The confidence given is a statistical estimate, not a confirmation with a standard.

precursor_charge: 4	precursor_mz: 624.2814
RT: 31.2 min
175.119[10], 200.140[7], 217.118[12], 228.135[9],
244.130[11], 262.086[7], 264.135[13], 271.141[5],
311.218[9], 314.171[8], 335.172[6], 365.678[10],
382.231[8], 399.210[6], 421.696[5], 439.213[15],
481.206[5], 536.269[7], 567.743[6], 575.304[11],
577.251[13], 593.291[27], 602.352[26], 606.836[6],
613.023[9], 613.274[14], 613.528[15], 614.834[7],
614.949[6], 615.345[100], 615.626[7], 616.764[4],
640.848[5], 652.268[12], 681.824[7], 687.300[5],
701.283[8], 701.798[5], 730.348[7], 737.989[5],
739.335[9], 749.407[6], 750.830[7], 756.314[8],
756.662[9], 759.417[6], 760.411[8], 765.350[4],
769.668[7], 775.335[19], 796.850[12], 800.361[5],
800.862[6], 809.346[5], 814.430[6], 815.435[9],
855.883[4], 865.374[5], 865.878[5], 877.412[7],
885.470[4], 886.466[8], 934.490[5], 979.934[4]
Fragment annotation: 175.119: y1+, 399.210: y3+, 536.269: y4+, 593.291: y5+, 730.348: y6+, 365.678: y6++, 877.412: y7+, 439.213: y7++, 681.824: y11++, 739.335: y12++, 796.850: y13++, 865.374: y14++, 577.251: y14+++, 614.949: y15+++, 756.314: y19+++, 775.335: y20+++, 228.135: b3+, 652.268: b7+, 765.350: b8+, 687.300: b13++, 809.346: b15++, 979.934: b18++, 616.764: y10-NH3++, 200.140: a3+, 481.206: internal-HDDL, 865.878: y14++ isotope
Best candidate: GLGGHDDLHDDLQEDFHGHSHR (almost certain)
Formula: C104H148N36O37; Precursor mass error: +6.4 ppm; Intensity explained: 36%; Bond coverage: 14 of 21; From protein: Zinc transporter SLC39A7 (SLC39A7, Q92504); Residues: 27-48; Precursor neutral mass: 2493.096 Da

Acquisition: The sample analysed here came from Homo sapiens. Fragmentation: HCD.